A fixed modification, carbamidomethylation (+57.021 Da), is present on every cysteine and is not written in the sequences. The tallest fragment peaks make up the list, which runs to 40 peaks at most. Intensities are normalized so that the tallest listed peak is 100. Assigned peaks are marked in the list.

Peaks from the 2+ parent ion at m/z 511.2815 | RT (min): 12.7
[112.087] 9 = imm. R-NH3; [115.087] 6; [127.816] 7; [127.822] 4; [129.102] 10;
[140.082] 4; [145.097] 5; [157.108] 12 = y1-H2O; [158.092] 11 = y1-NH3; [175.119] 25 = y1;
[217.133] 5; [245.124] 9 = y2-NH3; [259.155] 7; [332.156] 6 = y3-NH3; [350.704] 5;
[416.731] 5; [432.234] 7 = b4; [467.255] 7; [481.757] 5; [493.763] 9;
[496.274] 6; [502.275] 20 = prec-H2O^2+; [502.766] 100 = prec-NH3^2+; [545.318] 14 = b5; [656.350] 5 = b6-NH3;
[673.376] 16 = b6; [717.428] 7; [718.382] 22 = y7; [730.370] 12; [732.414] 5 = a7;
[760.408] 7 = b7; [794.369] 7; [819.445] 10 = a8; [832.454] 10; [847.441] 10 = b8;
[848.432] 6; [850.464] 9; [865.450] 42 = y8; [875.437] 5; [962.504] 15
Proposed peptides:
  RFGALQSSR - secure
Modifications: none | Chemical formula: C43H72N16O13 | Matched intensity: 68% | Bonds covered: 7 of 8 | Protein's organism: Homo sapiens | Neutral mass: 1020.548 Da | Residues whose order the peaks leave open: G3-A4

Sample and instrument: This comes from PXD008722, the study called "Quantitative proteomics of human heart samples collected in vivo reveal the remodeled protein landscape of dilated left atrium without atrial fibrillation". Derived from Homo sapiens. Sample conditions: material: right atrium biopsy; clinical group: mitral valve regurgitation; fraction: 3. The digestion used trypsin. Recorded with HCD fragmentation (instrument: Q Exactive).